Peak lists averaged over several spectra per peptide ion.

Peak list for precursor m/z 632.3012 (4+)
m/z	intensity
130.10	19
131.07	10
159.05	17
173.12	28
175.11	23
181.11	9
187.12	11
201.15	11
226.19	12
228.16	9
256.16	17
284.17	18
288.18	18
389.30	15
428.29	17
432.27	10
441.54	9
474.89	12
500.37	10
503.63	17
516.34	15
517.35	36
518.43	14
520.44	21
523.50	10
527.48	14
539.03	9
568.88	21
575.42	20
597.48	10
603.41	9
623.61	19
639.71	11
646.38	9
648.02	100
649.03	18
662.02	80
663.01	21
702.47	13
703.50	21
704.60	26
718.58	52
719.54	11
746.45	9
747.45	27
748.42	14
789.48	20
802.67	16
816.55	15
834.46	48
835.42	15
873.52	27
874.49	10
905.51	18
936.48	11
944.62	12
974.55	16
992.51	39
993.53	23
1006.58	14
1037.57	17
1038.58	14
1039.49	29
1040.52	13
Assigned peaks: 159.05 (imm W) | 175.11 (y1) | 201.15 (b2) | 288.18 (y2) | 389.30 (y3) | 500.37 (y4-NH3) | 517.35 (y4) | 518.43 (y4 13C) | 520.44 (b8^2) | 568.88 (b9^2) | 662.02 (b10^2) | 718.58 (b11^2) | 747.45 (y6) | 748.42 (y6 13C) | 834.46 (y7) | 835.42 (y7 13C) | 905.51 (y8) | 974.55 (y9-H2O) | 992.51 (y9) | 993.53 (y9 13C) | 1039.49 (b8) | 1040.52 (b8 13C)
Candidate: TVQFHHEC[+57.0215]PWIVSASDDQTIR
Reliability: very high
Not ruled out: -
Molecular formula: C110H164N32O35S | Bond coverage: 13 of 20 | Stretches of unproven order: T1-V2, Q3-C8

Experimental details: Biological source: Zea mays. The experiment used HCD for fragmentation. Fragment tolerance: 0.5 m/z.